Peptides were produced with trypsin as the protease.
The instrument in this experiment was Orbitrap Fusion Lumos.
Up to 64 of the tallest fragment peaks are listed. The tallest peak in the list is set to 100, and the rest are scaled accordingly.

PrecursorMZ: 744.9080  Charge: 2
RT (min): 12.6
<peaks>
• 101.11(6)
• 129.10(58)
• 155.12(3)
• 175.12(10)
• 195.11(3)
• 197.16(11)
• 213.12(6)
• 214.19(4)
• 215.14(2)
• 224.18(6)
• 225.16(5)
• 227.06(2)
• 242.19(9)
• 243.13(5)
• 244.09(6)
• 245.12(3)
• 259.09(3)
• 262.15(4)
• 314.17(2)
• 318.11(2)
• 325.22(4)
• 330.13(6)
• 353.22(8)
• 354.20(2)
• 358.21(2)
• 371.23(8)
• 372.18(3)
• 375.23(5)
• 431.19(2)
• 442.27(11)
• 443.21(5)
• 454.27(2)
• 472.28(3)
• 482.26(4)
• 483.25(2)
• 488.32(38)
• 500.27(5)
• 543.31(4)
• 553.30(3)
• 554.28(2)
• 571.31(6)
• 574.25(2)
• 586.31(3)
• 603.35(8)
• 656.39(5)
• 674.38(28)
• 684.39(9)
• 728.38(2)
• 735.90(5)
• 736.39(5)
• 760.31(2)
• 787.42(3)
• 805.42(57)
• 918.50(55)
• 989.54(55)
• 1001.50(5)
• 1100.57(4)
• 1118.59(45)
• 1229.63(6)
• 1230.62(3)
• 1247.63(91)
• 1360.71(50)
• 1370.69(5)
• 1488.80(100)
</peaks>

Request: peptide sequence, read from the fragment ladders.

For the precursor at m/z 744.9080 in charge state 2+, the neutral mass is 1487.801 Da.

y ladder, read from the C-terminal end, beginning with water plus a proton (19.018):
y1 175.12: +156.10 = R
y2 262.15: +87.03 = S
y3 375.23: +113.08 = L/I
y4 488.32: +113.09 = L/I
y5 603.35: +115.03 = D
y6 674.38: +71.03 = A
y7 805.42: +131.04 = M
y8 918.50: +113.08 = L/I
y9 989.54: +71.04 = A
y10 1118.59: +129.05 = E
y11 1247.63: +129.04 = E
y12 1360.71: +113.08 = L/I
From the last y ion to the whole peptide (MH+): 128.10 = K

b ions: N-terminus first, starting mass one proton (1.007):
b2 242.19: +241.18 = maybe K + L/I; order not shown
b3 371.23: +129.04 = E
b4 500.27: +129.04 = E
b5 571.31: +71.04 = A
b6 684.39: +113.08 = L/I
b? 1001.50: +317.11 = maybe M + W; order not shown

It matches KLEEALMADILSR, which is 1487.802 Da by calculation. The mass differences alone cannot distinguish L from I.

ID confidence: 0.99
Fragment annotation: y1 175.12; y2 262.15; y3 375.23; y4 488.32; y5 603.35; y6 674.38; y7 805.42; y8 918.50; y9 989.54; y10 1118.59; y11 1247.63; y12 1360.71; b2 242.19; b3 371.23; b4 500.27; b5 571.31; b6 684.39; b9 1001.50; y2-17 245.12; y3-17 358.21; y5-17 586.31; y10-18 1100.57; b2-18 224.18; b2-17 225.16; b3-18 353.22; b3-17 354.20; b4-18 482.26; b4-17 483.25; b5-18 553.30; b5-17 554.28; a1 101.11; a2 214.19; a4 472.28; a5 543.31; a6 656.39; parent-18^2 735.90; parent-17^2 736.39; parent 1488.80; int(LE-28) 215.14; int(LE) 243.13; int(EE) 259.09; int(EAL) 314.17; int(MAD) 318.11; int(EEA) 330.13; int(LEE) 372.18; int(LMAD) 431.19; int(LEEA) 443.21